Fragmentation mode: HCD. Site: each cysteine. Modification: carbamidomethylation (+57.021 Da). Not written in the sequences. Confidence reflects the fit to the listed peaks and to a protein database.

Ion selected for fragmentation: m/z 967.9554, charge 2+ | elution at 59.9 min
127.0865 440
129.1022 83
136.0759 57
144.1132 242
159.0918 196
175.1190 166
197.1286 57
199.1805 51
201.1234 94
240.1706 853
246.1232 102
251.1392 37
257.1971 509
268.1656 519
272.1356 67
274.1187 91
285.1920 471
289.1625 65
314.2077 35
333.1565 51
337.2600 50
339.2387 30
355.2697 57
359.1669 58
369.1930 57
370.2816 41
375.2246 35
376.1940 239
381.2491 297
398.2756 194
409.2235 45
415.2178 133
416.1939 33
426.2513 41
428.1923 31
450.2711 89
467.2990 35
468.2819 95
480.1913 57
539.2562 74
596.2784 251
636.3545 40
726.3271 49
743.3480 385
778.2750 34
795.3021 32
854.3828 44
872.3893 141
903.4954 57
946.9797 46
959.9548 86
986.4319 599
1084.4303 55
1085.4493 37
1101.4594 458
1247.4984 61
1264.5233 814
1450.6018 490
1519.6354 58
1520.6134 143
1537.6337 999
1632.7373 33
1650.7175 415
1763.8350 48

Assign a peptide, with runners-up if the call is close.
- [+43.0058]-KLISWYDNEFGYSNR (0.99)

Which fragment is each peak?
Imm-Y = 136.0759, a1 = 144.1132, Imm-W = 159.0918, y1 = 175.1190, int. IS = 201.1234, int. SW-CO = 246.1232, a2 = 257.1971, b2-NH3 = 268.1656, y2-NH3 = 272.1356, int. SW = 274.1187, b2 = 285.1920, y2 = 289.1625, int. LIS = 314.2077, y3-NH3 = 359.1669, a3 = 370.2816, y3 = 376.1940, b3-NH3 = 381.2491, b3 = 398.2756, b4-H2O = 467.2990, b4-NH3 = 468.2819, y4 = 539.2562, y5 = 596.2784, y6-NH3 = 726.3271, y6 = 743.3480, y7-H2O = 854.3828, y7 = 872.3893, y8 = 986.4319, y9-NH3 = 1084.4303, y9 = 1101.4594, y10-NH3 = 1247.4984, y10 = 1264.5233, y11 = 1450.6018, y12-H2O = 1519.6354, y12-NH3 = 1520.6134, y12 = 1537.6337, y13 = 1650.7175

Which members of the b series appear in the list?
b2 and b3.

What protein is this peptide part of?
Glyceraldehyde-3-phosphate dehydrogenase (GAPDH, P04406), residues 309 to 323.

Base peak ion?
The ion at m/z 1537.6337 is y12, corresponding to the last 12 residues (SWYDNEFGYSNR), charge 1+.

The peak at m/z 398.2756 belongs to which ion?
The peak at m/z 398.2756 is assigned to b3, which represents the first 3 residues (KLI), charge 1+.